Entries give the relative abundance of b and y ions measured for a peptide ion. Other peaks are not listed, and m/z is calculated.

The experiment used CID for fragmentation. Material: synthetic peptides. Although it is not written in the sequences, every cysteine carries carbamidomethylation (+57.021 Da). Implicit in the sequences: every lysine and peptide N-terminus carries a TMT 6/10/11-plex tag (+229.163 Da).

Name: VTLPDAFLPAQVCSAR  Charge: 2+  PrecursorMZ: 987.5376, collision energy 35
329.239 12 b1
430.286 22 b2
493.219 2 y4
543.370 34 b3
592.287 2 y5
640.423 1 b4
716.356 1 y13^2
720.346 2 y6
755.450 47 b5
791.383 1 y7
826.487 8 b6
888.436 39 y8
1001.520 11 y9
1086.640 25 b8
1148.588 10 y10
1219.625 64 y11
1254.729 1 b10
1334.652 4 y12
1382.788 2 b11
1431.705 100 y13
1481.857 2 b12
1544.789 10 y14
1645.837 27 y15
1799.956 2 b15

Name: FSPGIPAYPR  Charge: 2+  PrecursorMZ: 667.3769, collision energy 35
272.172 9 y2
377.239 47 b1
435.235 5 y3
464.271 62 b2
506.272 2 y4
561.323 2 b3
603.325 63 y5
618.345 20 b4
716.409 3 y6
731.429 84 b5
773.430 6 y7
870.483 100 y8
899.519 24 b7
957.515 80 y9
1062.582 35 b8
1159.635 4 b9

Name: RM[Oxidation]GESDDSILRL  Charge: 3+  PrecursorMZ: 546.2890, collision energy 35
288.203 3 y2
360.189 8 b4^2
401.287 11 y3
461.219 50 b6^2
514.371 8 y4
518.732 100 b7^2
524.269 8 y9^2
562.248 8 b8^2
601.403 66 y5
618.790 16 b9^2
675.332 16 b10^2
716.430 39 y6
831.457 5 y7
918.489 11 y8

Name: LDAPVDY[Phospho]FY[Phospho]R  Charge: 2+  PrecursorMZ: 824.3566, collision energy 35
343.254 16 b1
418.149 2 y2
458.281 100 b2
529.318 29 b3
560.201 2 y7^2
565.217 4 y3
626.371 2 b4
653.233 2 y9^2
725.440 11 b5
808.247 58 y4
840.466 47 b6
923.274 9 y5
1022.342 10 y6
1083.496 7 b7
1119.395 40 y7
1190.432 61 y8
1230.565 6 b8
1305.459 13 y9
1473.594 6 b9